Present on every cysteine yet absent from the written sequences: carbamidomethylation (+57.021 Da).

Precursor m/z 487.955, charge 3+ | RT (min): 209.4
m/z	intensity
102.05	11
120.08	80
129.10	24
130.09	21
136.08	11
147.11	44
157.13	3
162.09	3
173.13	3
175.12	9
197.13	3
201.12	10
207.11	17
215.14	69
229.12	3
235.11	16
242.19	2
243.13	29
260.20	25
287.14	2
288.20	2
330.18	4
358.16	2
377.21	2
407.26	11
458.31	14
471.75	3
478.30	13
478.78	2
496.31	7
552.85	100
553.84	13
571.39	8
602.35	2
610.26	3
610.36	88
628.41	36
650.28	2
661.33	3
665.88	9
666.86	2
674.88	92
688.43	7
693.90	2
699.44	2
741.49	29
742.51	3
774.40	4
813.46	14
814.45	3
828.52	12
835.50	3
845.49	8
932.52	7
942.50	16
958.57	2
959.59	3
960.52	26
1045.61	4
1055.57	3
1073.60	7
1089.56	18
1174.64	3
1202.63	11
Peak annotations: 147.11 (y1 +K), 260.20 (y2 +I), 407.26 (y3 +F), 478.30 (y4 +A), 688.43 (y6 +PI), 835.50 (y7 +F), 496.31 (y8++ +R), 552.85 (y9++ +I), 610.36 (y10++ +D), 674.88 (y11++ +E), 243.13 (b2 +LE), 358.16 (b3 +D), 774.40 (b6 +IRF), 1055.57 (b9 +PIA), 129.10 (y1-H2O), 130.09 (y1-NH3), 242.19 (y2-H2O), 665.88 (y11-H2O++), 215.14 (a2), 201.12 (int DI-CO), 229.12 (int DI), 102.05 (imm E), 120.08 (imm F)
Call: LEDIRFPIAFIK, secure
Monoisotopic mass: 1460.8391 Da; Bonds covered: 10 of 11; Order taken from the database: P7-I8

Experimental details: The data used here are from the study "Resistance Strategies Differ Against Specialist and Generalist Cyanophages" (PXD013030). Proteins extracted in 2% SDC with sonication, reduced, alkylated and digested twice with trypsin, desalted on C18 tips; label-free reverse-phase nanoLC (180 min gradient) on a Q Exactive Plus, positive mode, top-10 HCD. Experimental condition: organism: Synechococcus; treatment: cyanophage infection. Digest: trypsin. Ions fragmented via HCD.